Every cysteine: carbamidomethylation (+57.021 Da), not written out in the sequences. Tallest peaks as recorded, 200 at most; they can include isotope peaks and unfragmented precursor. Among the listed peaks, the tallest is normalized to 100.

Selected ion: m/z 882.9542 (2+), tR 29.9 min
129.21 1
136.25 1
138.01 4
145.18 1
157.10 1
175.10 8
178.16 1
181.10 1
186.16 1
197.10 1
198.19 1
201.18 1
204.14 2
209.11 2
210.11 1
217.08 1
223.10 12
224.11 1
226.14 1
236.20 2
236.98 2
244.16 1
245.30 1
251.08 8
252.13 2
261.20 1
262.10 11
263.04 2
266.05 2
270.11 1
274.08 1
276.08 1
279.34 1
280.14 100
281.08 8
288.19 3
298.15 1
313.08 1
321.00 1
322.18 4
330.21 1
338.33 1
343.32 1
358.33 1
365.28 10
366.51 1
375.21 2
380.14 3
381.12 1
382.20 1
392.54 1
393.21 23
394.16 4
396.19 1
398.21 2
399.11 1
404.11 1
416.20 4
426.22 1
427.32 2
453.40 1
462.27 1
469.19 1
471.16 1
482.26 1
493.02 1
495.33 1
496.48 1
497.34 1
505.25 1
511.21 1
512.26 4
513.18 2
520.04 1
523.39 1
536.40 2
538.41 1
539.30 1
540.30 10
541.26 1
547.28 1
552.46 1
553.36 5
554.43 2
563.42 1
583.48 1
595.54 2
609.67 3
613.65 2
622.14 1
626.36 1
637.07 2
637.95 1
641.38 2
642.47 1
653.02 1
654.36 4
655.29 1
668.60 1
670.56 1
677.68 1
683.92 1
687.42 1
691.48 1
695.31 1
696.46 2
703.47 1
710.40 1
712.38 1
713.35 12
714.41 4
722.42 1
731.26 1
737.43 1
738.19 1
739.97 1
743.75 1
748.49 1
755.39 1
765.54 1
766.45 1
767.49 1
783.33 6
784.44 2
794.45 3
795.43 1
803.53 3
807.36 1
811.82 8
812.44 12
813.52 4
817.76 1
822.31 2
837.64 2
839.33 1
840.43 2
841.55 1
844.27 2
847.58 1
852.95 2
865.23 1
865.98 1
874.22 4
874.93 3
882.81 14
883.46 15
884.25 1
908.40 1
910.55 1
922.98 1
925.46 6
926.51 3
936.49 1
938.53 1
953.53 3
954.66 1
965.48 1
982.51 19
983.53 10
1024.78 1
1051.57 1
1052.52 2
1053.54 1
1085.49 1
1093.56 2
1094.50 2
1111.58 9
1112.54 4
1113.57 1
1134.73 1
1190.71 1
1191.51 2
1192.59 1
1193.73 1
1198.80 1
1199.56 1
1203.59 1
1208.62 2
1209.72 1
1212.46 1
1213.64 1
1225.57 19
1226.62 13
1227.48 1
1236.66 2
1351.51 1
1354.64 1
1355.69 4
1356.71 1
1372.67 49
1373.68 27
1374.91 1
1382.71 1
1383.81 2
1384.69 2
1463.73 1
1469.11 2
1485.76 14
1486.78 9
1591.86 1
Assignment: AAHIFNEGLVCHQIR
Confidence: 99%
Runners-up: none
Mods: only the fixed ones; Calculated monoisotopic mass: 1763.8890 Da; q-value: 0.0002
Assignments: 175.10 (y1); 262.10 (b3-18); 280.14 (b3); 288.19 (y2); 365.28 (a4); 393.21 (b4); 394.16 (b4+i); 416.20 (y3); 512.26 (a5); 536.40 (y4-17); 540.30 (b5); 541.26 (b5+i); 553.36 (y4); 554.43 (y4+i); 654.36 (b6); 655.29 (b6+i); 713.35 (y5); 714.41 (y5+i); 783.33 (b7); 784.44 (b7+i); 794.45 (y6-18); 811.82 (y13^2); 812.44 (y6); 813.52 (y6+i); 953.53 (b9); 954.66 (b9+i); 982.51 (y8); 983.53 (y8+i); 1093.56 (y9-18); 1111.58 (y9); 1112.54 (y9+i); 1208.62 (y10-17); 1209.72 (y10-17+i); 1225.57 (y10); 1226.62 (y10+i); 1355.69 (y11-17); 1356.71 (y11-17+i); 1372.67 (y11); 1373.68 (y11+i); 1485.76 (y12); 1486.78 (y12+i)

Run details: Sampled organism(s): Sus scrofa domesticus. Sample conditions: strain: Yorkshire; material: seminal plasma extracellular vesicles; extract: ultracentrifugation-isolated vesicles, urea lysis, FASP trypsin digest. The protein sample was treated with trypsin for digestion. Spectra from Orbitrap Fusion, fragmentation method HCD. The fragment scans are low resolution (about ±0.5 m/z).